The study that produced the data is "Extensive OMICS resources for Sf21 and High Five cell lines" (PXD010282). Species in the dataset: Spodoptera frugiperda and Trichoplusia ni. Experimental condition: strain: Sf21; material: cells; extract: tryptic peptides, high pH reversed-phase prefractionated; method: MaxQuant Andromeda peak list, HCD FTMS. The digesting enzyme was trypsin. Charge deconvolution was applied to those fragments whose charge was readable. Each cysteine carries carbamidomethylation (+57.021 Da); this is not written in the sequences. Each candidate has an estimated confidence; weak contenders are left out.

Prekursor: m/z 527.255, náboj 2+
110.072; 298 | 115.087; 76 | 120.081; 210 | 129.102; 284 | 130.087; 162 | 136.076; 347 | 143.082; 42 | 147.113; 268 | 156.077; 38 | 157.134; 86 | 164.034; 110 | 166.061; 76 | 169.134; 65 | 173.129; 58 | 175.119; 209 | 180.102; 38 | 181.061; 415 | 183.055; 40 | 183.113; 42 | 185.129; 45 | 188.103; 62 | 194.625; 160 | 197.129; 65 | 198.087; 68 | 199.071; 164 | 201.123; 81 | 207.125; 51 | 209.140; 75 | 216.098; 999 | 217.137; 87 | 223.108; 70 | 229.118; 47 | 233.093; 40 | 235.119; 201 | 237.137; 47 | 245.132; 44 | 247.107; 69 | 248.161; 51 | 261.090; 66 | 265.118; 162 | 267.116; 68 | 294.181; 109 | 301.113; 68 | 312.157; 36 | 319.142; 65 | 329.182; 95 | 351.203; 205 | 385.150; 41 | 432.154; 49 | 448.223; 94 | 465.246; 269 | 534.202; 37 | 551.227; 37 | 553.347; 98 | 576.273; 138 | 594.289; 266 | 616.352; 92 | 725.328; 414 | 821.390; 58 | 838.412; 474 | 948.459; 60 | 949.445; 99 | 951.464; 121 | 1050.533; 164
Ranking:
- SQLMENGFK | 0.99
Modified residues: none
Molecular formula: C45H72N12O15S
Intensity explained: 57%
Bond coverage: 7 of 8
Neutral mass: 1052.495 Da
Order taken from the database: S1-Q2
Peak identities: 147.11 = y1; 294.18 = y2; 351.20 = y3; 465.25 = y4; 594.29 = y5; 725.33 = y6; 838.41 = y7; 216.10 = b2; 329.18 = b3; 129.10 = y1-H2O; 130.09 = y1-NH3; 448.22 = y4-NH3; 576.27 = y5-H2O; 821.39 = y7-NH3; 948.46 = y8-H2O; 949.45 = y8-NH3; 198.09 = b2-H2O; 199.07 = b2-NH3; 312.16 = b3-NH3; 188.10 = a2; 217.14 = LM-CO internal; 245.13 = LM internal; 261.09 = ME internal; 301.11 = ENG internal; 319.14 = NGF internal; 432.15 = MENG internal; 120.08 = immonium F